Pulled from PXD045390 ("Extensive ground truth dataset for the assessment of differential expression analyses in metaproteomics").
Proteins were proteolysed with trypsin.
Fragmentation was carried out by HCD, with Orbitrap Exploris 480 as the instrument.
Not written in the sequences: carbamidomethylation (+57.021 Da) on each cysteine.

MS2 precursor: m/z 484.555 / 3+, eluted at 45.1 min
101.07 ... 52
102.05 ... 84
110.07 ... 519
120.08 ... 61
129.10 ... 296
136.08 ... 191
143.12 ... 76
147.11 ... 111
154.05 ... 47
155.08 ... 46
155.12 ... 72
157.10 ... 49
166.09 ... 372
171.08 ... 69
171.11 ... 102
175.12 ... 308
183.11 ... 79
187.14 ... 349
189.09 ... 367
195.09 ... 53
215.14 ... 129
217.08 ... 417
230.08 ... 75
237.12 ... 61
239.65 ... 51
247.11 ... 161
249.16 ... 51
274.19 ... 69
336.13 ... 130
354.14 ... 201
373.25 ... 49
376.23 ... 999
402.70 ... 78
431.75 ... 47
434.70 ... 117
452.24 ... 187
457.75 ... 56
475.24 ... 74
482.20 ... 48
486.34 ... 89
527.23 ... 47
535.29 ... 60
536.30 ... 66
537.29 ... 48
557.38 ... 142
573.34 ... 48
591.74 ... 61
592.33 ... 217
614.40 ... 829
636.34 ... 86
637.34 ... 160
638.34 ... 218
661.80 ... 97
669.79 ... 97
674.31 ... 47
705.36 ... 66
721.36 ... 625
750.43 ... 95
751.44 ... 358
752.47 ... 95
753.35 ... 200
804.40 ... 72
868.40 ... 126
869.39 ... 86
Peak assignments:
102.05: immonium E
110.07: immonium H
136.08: immonium Y
143.12: a2
171.11: b2
175.12: y1
527.23: y9^2
591.74: y10^2
669.79: y12^2
674.31: y6
Peptide matches: {"IGVEYDTHGM(+15.99)TGR": "probable, 90%"}
Calculated mass: 1450.6511 Da | Explained intensity: 15% | Backbone bonds with an ion: 6 of 12